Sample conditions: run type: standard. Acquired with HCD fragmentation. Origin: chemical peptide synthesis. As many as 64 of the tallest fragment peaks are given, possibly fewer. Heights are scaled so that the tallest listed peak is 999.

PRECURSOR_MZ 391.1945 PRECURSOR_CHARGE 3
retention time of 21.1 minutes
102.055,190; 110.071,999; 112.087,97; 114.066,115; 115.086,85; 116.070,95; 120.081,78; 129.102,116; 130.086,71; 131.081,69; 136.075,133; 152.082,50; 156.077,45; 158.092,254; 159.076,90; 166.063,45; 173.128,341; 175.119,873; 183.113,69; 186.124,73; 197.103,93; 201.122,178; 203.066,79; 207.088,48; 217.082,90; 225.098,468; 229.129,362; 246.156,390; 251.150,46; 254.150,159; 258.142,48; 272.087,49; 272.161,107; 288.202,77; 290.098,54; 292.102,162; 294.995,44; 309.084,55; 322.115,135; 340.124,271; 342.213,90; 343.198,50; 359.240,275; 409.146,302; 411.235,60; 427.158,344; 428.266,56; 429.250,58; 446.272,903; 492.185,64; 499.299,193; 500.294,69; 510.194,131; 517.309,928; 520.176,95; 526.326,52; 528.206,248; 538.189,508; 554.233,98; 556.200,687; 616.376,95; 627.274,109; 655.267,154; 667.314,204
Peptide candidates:
- HSDSEVASLAR 99%
Precursor error: -1.1 ppm | Explained intensity: 83% | Precursor neutral mass: 1170.562 Da | Residues whose order the peaks leave open: H1-S2
Marked peaks: 102.055 E immonium, 110.071 H immonium, 112.087 R-NH3 immonium, 131.081 int AS-CO, 158.092 y1-NH3, 159.076 int AS, 173.128 int SL-CO, 175.119 y1, 183.113 int SL-H2O, 197.103 a2, 201.122 int SL, 203.066 int SD, 207.088 b2-H2O, 217.082 int SE, 225.098 b2, 229.129 y2-NH3, 246.156 y2, 254.150 int ASL-H2O, 272.087 int SDS-H2O, 272.161 int ASL, 290.098 int SDS, 322.115 b3-H2O, 340.124 b3, 342.213 y3-NH3, 343.198 int ASLA, 359.240 y3, 409.146 b4-H2O, 427.158 b4, 428.266 y4-H2O, 429.250 y4-NH3, 446.272 y4, 499.299 y5-H2O, 517.309 y5, 528.206 a5, 538.189 b5-H2O, 556.200 b5, 616.376 y6, 627.274 a6, 655.267 b6